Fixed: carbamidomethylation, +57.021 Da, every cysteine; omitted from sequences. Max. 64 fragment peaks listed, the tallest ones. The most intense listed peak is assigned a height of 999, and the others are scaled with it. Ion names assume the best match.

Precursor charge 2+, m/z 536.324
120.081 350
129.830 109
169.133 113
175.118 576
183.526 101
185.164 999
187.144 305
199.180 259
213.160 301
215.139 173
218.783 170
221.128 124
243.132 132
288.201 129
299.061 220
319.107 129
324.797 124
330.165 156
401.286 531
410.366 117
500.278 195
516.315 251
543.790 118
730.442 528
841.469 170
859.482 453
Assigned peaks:
ion	m/z
y1	175.12
y2	288.20
y3	401.29
y4	516.32
y6	730.44
y7	859.48
b2	213.16
y7-H2O	841.47
a2	185.16
int(TI-CO)	187.14
int(TI)	215.14
int(LE)	243.13
int(TID)	330.17
Peptide matches: {"VLETIDIIR": "99%"}
Molecular formula: C48H86N12O15 | Theoretical neutral mass: 1070.6336 Da | Share of listed intensity explained: 69% | From protein: Valine--pyruvate aminotransferase (avtA, B4EZ92) | Order not shown by the fragments: V1-L2, T4-I5

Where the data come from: Species in the dataset: Candida albicans and Proteus mirabilis HI4320. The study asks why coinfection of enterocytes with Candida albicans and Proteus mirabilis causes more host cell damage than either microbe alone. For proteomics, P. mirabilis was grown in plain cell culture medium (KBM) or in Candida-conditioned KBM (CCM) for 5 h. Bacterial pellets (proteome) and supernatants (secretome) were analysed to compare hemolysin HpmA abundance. Sample conditions: strain: HI4320; medium: KBM cell culture medium; treatment: none (unconditioned medium); time: 5 h. Digestion was done with trypsin. The data come from Q Exactive HF.